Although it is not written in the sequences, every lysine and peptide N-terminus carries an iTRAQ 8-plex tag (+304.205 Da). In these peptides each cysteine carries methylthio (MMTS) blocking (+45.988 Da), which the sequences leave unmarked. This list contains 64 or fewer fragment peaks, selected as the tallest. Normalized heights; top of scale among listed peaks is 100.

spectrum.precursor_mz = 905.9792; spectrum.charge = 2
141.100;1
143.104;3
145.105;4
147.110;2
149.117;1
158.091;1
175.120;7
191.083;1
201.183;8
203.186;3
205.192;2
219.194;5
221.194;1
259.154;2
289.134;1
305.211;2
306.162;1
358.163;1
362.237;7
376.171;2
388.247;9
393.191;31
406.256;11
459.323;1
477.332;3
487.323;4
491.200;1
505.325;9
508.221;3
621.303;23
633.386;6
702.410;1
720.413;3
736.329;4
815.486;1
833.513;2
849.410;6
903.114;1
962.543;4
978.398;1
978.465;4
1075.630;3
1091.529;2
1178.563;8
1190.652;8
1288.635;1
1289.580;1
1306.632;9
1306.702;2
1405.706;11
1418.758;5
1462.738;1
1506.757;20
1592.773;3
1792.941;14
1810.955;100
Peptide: TVQSLEIDLDSMR (confidence 99%)
Modified residues: only the fixed ones
Intensity explained: 76%
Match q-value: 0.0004
Source protein: Keratin, type I cytoskeletal 18 (KRT18, P05783)
Position in protein: 302-314
Taxon: Homo sapiens
Measured neutral mass: 1809.944 Da
Peak assignments: 175.120 -> y1; 306.162 -> y2; 393.191 -> y3; 508.221 -> y4; 621.303 -> y5; 736.329 -> y6; 849.410 -> y7; 978.465 -> y8; 1091.529 -> y9; 1178.563 -> y10; 1306.632 -> y11; 1405.706 -> y12; 406.256 -> b1; 505.325 -> b2; 633.386 -> b3; 720.413 -> b4; 833.513 -> b5; 962.543 -> b6; 1075.630 -> b7; 1190.652 -> b8; 1418.758 -> b10; 158.091 -> y1-NH3; 289.134 -> y2-NH3; 376.171 -> y3-NH3; 491.200 -> y4-NH3; 1288.635 -> y11-H2O; 1289.580 -> y11-NH3; 487.323 -> b2-H2O; 702.410 -> b4-H2O; 815.486 -> b5-H2O; 477.332 -> a2; 1810.955 -> parent; 358.163 -> int(EID); 305.211 -> whole tag

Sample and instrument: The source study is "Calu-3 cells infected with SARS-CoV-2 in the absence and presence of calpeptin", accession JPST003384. This sample is of Homo sapiens origin. The sample: strain: Calu-3; material: cells. The protease here was trypsin. Spectrometer: TripleTOF 5600.